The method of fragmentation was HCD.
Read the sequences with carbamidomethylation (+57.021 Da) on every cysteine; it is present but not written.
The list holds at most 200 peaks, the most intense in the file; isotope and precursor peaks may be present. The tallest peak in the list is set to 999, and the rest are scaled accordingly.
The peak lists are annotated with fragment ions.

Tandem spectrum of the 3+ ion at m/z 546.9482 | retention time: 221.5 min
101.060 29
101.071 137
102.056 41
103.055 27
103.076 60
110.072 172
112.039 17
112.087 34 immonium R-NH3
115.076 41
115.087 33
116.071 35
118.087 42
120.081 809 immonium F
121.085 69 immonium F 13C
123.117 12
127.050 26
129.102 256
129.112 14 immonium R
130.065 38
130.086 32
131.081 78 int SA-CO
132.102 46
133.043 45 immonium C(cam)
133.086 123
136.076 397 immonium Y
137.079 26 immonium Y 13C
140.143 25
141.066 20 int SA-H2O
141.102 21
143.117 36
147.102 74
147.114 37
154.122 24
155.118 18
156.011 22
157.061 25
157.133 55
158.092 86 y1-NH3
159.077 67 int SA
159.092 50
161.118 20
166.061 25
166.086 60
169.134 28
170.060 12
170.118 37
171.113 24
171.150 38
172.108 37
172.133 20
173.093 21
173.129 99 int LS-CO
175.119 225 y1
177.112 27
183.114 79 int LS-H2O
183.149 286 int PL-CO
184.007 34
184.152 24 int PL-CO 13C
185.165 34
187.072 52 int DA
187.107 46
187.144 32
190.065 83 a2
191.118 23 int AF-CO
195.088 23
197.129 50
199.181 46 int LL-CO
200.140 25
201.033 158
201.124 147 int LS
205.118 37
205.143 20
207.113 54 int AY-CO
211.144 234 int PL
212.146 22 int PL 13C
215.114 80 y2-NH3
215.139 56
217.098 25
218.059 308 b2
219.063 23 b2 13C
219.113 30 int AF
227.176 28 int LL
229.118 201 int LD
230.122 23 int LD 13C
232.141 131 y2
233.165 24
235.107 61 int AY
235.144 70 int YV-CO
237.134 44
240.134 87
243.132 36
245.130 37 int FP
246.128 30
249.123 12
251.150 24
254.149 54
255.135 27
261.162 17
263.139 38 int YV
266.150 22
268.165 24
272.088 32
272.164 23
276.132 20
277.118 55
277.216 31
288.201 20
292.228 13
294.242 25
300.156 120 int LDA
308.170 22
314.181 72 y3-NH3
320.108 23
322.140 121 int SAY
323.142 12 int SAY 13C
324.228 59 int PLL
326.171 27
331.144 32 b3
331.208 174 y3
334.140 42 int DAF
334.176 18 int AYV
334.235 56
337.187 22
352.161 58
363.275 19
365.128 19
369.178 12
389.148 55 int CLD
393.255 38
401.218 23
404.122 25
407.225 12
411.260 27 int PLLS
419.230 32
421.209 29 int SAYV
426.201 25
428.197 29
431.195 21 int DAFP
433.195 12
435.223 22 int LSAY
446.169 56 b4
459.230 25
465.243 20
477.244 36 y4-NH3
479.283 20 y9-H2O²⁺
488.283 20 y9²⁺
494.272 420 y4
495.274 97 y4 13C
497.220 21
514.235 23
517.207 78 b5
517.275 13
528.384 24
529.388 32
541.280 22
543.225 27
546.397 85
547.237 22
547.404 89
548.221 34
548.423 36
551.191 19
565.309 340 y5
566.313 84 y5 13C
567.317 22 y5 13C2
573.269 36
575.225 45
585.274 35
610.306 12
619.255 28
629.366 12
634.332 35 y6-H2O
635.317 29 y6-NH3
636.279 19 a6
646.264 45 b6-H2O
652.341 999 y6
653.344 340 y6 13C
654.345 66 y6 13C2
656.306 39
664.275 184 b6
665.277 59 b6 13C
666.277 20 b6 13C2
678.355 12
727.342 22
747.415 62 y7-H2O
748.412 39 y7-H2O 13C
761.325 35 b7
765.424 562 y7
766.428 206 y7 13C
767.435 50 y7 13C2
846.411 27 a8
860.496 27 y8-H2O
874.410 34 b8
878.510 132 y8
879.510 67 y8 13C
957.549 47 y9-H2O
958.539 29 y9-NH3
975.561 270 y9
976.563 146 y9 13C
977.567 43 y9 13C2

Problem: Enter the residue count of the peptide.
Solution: A total of 15 residues.

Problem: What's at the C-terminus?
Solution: Arginine (R)

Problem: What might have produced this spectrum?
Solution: GCLDAFPLLSAYVGR 0.99